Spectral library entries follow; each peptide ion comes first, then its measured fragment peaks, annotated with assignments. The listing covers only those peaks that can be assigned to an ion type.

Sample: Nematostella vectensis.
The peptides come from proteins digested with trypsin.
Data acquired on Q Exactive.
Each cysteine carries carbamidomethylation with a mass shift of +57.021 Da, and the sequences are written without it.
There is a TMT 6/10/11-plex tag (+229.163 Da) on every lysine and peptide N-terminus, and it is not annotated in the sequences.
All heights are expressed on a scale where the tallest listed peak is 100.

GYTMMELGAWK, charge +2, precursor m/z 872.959
	230.169  100 <intact tag>
	376.274  45 <y(1)>
	942.421  25 <b(6)>
	562.352  21 <y(2)>
	690.410  20 <y(4)>
	287.190  18 <b(1)>
	682.340  16 <b(4)>
	450.253  16 <b(2)>
	551.300  16 <b(3)>
	422.258  15 <a(2)>
	1112.525  14 <b(8)>
	803.495  13 <y(5)>
	813.380  12 <b(5)>
	1055.506  10 <b(7)>
	633.389  10 <y(3)>
	159.091  10 <Imm-W>
	1183.561  8 <b(9)>
	932.536  6 <y(6)>
	259.195  6 <a(1)>
	864.442  6 <p-NH3(2+)>
	914.426  6 <a(6)>
	1063.573  5 <y(7)>
	136.075  5 <Imm-Y>
	785.384  5 <a(5)>
	533.285  5 <b(3)-H2O>
	654.344  5 <a(4)>
	523.306  4 <a(3)>
	1194.612  3 <y(8)>
	1155.564  2 <a(9)>
	1027.512  2 <a(7)>
	1295.656  2 <y(9)>
	104.053  2 <Imm-M>
	664.330  2 <b(4)-H2O>
	402.252  2 <y(5)(2+)>
	1369.628  2 <b(10)>
	261.089  2 <ME internal>
	863.952  2 <p-H2O(2+)>
	102.055  1 <Imm-E>
Conf.: 99%

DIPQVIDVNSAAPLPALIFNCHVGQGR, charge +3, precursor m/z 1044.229
	782.459  100 <b(5)>
	683.391  75 <b(4)>
	1010.570  60 <b(7)>
	458.280  56 <b(2)>
	895.543  53 <b(6)>
	1468.745  48 <y(13)>
	169.097  37 <AP internal>
	282.181  33 <APL internal>
	1074.487  30 <y(9)>
	183.149  27 <IP-CO internal>
	417.220  23 <y(4)>
	230.170  22 <intact tag>
	1109.643  22 <b(8)>
	345.196  21 <b(1)>
	1678.883  20 <y(15)>
	202.082  16 <NS internal>
	110.071  16 <Imm-H>
	1187.572  16 <y(10)>
	927.419  14 <y(8)>
	1310.715  14 <b(10)>
	211.144  13 <IP internal>
	1292.702  12 <b(10)-H2O>
	430.285  10 <a(2)>
	141.102  10 <AP-CO internal>
	516.288  10 <y(5)>
	653.346  10 <y(6)>
	1452.786  9 <b(12)>
	754.464  9 <a(5)>
	226.118  9 <PQ internal>
	232.140  9 <y(2)>
	553.297  9 <PQVID internal>
	187.107  9 <DV-CO internal>
	1300.655  8 <y(11)>
	229.118  8 <ID internal>
	379.233  8 <APLP internal>
	215.102  7 <DV internal>
	395.264  7 <LPAL internal>
	813.376  7 <y(7)>
	1451.720  7 <y(13)-NH3>
	273.119  7 <NSA internal>
	655.398  7 <a(4)>
	175.119  6 <y(1)>
	1223.681  6 <b(9)>
	325.186  6 <PQV internal>
	1363.743  5 <b(11)-H2O>
	184.071  5 <NS-H2O internal>
	1371.688  5 <y(12)>
	120.081  5 <Imm-F>
	283.139  5 <VNS-H2O internal>
	492.317  5 <PLPAL internal>
	329.145  5 <DVN internal>
	1381.752  4 <b(11)>
	910.398  4 <y(8)-NH3>
	214.118  4 <VN internal>
	765.431  3 <b(5)-NH3>
	255.108  3 <NSA-H2O internal>
	438.270  3 <IPQV internal>
	159.076  3 <SA internal>
	416.177  3 <DVNS internal>
	308.196  3 <PLP internal>
	1661.861  3 <y(15)-NH3>
	240.134  3 <AAP internal>
	1057.463  3 <y(9)-NH3>
	1581.833  2 <y(14)>
	442.229  2 <IDVN internal>
	360.198  2 <y(3)>
	555.332  2 <b(3)>
	101.071  2 <Imm-Q>
	301.149  2 <VNS internal>
	1749.914  2 <y(16)>
	327.163  2 <SAAP internal>
Conf.: 99%